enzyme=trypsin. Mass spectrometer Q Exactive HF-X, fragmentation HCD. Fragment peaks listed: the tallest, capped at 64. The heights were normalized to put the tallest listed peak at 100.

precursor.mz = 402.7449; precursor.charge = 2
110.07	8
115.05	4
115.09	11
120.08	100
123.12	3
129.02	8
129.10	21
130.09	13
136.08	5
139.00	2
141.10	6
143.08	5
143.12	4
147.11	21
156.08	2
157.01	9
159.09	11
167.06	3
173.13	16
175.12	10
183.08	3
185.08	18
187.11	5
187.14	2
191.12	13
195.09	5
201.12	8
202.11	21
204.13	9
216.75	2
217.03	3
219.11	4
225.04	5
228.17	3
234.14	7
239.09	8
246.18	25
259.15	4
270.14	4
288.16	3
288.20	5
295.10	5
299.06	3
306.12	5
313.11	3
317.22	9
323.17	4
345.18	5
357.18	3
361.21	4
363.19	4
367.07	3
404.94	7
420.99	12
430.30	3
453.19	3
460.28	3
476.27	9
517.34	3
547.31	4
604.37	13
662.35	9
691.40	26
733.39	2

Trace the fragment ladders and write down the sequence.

Precursor m/z 402.7449 at 2+ works out to 803.475 Da neutral mass.

Series: y; read from: C-terminus; start: water plus a proton (19.018):
y1 147.11: +128.09 = K
y2 204.13: +57.02 = G
y3 317.22: +113.09 = L/I
y4 430.30: +113.08 = L/I
y5 517.34: +87.04 = S
y6 604.37: +87.03 = S
y7 691.40: +87.03 = S
Intact peptide (MH+) less the final y ion: 113.08 = L/I

b series (read from the N-terminus; start 1.007, a proton):
b2 201.12: +200.11 = a gap (could be L/I + S, or T + V, in either order)
b3 288.16: +87.04 = S

Assigned peptide ISSSLLGK, theoretical mass 803.475 Da. The steps do not tell L from I, so the letters chosen there are not shown by the ladders.

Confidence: confident, 99%
Peak identities: y7 (691.40), y1-H2O (129.10), y1 (147.11), a2 (173.13), y6 (604.37), y1-NH3 (130.09), y2 (204.13), y3 (317.22), b2 (201.12), y2-NH3 (187.11), b3-H2O (270.14), b4-H2O (357.18), b3 (288.16), y5 (517.34), y4 (430.30)